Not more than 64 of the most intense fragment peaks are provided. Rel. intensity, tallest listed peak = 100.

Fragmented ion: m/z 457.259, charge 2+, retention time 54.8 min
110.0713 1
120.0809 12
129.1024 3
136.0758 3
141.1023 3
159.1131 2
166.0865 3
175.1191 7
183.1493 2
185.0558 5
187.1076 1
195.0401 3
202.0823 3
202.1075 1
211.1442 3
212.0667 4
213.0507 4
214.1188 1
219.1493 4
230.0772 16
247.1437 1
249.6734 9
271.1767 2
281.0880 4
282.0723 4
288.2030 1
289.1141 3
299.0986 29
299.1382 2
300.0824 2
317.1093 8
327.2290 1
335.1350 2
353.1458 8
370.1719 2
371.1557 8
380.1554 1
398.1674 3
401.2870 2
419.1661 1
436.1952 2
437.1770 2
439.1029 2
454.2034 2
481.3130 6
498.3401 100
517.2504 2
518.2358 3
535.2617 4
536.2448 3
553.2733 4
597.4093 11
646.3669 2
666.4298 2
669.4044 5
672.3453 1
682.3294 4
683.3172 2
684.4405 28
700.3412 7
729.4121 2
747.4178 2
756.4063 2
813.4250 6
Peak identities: y1 175.12 | y2 288.20 | y3 401.29 | y4 498.34 | y4++ 249.67 | y5 597.41 | y6 684.44 | b2 230.08 | b3 317.11 | y2-NH3 271.18 | y4-NH3 481.31 | y6-H2O 666.43 | b2-H2O 212.07 | b2-NH3 213.05 | b3-H2O 299.10 | b3-NH3 300.08 | b4-H2O 398.17 | a2 202.08 | a3 289.11 | int SV-CO 159.11 | int PL-CO 183.15 | int SV 187.11 | int PL 211.14
Call: DNSVPLLR (prob. 0.99)
PTMs: none
Elemental formula: C39H68N12O13
Intensity explained: 66%
Backbone bonds with an ion: 6 of 7
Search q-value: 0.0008
Protein: E3 ubiquitin-protein ligase RNF213 (RNF213, Q63HN8)
Measured neutral mass: 912.503 Da

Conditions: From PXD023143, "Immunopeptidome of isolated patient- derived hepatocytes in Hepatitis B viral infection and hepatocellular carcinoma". The sample analysed here came from Homo sapiens. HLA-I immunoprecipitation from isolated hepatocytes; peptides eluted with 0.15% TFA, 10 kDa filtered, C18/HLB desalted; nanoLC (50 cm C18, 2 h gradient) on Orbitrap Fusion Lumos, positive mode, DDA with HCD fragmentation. Experimental condition: extract: HLA-I bound peptides (immunoprecipitation). The peptides were not produced by a protease digestion step. Instrument: Orbitrap Fusion Lumos; fragmentation: HCD.